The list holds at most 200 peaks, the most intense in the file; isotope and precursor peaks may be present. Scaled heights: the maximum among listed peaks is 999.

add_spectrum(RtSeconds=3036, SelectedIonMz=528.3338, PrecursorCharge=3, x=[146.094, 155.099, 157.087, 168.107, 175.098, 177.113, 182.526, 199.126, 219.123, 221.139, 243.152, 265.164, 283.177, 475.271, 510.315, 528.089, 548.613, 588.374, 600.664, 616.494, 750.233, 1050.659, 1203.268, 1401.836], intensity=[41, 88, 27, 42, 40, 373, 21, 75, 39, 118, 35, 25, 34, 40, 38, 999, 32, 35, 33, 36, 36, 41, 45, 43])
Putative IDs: none found
Observed mass: 1581.980 Da

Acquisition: Sample from Arabidopsis thaliana. The proteins underwent trypsin digestion.